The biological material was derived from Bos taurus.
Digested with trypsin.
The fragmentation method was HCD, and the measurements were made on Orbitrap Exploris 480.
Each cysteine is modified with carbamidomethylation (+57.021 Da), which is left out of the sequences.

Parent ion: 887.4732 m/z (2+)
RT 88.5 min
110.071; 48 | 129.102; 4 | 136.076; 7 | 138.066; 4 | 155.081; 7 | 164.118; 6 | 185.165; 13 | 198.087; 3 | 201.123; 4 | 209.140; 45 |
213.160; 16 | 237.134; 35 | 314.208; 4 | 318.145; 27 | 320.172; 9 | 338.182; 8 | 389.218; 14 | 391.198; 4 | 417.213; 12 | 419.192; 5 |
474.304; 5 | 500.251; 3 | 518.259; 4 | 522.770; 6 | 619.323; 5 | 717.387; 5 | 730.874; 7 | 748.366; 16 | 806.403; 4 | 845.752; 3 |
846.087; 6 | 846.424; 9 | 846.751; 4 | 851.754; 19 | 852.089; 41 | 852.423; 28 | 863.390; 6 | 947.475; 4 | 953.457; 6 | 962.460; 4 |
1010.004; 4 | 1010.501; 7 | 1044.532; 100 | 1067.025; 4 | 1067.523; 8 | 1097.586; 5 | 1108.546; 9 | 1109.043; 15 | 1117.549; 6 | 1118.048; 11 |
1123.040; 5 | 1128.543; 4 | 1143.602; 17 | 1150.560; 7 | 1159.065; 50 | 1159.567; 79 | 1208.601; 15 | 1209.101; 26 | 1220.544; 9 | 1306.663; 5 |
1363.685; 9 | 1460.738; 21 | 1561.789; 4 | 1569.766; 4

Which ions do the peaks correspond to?
y4 = 474.304 | y6 +QD = 717.387 | y7 +E = 846.424 | y8 +T = 947.475 | y9 +P = 1044.532 | y9^2 = 522.770 | y10 +V = 1143.602 | y11 +Y = 1306.663 | y12 +G = 1363.685 | y13 +P = 1460.738 | y13^2 = 730.874 | y14 +T = 1561.789 | b2 +LV = 213.160 | b3 +T = 314.208 | a2 = 185.165 | internal-PGY = 318.145 | internal-PGYV = 417.213 | internal-TPGY = 419.192 | immonium Y = 136.076

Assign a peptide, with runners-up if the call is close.
LVTPGYVPTEQDVLRS, secure

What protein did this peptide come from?
Guanine nucleotide-binding protein G(t) subunit alpha-1 (GNAT1, P04695), residues 158 to 173.

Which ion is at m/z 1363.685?
The ion at m/z 1363.685 is y12, corresponding to the last 12 residues (GYVPTEQDVLRS), charge 1+.

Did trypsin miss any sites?
The count is 1, after R15.